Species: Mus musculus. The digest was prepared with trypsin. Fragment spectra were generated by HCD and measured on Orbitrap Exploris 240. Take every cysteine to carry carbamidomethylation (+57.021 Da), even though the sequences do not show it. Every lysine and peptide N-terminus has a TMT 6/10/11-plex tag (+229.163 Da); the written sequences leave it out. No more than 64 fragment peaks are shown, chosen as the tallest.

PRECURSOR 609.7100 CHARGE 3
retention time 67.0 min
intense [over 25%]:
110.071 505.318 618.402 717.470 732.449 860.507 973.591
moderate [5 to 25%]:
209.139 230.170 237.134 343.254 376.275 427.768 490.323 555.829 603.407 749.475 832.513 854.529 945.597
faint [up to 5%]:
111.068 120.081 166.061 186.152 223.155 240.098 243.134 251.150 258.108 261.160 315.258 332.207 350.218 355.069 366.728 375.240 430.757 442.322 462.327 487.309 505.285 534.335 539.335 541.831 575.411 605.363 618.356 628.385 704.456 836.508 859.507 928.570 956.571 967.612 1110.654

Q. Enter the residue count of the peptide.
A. It has 11 residues.

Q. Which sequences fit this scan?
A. LFLEQIHVLEK
Confidence in the match: confident

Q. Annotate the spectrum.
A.
mz,ion
376.275,y1
505.318,y2
618.402,y3
717.470,y4
854.529,y5
427.768,y5++
967.612,y6
343.254,b1
490.323,b2
603.407,b3
732.449,b4
860.507,b5
973.591,b6
1110.654,b7
555.829,b7++
605.363,b8++
487.309,y2-H2O
539.335,y7-H2O++
956.571,b6-NH3
315.258,a1
462.327,a2
575.411,a3
704.456,a4
832.513,a5
945.597,a6
209.139,internal HV-CO
223.155,internal IH-CO
237.134,internal HV
240.098,internal EQ-H2O
243.134,internal LE
251.150,internal IH
258.108,internal EQ
261.160,internal FL
350.218,internal IHV
110.071,Imm-H
120.081,Imm-F
230.170,intact tag

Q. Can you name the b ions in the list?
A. b1, b2, b3, b4, b5, b6, b7 and b8.

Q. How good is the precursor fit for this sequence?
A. +0.6 ppm, based on a calculated m/z of 609.7097.

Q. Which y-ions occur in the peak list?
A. y1, y2, y3, y4, y5 and y6.

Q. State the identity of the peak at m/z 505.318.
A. The identity of the m/z 505.318 peak is y2: the last 2 residues (EK), charge 1+.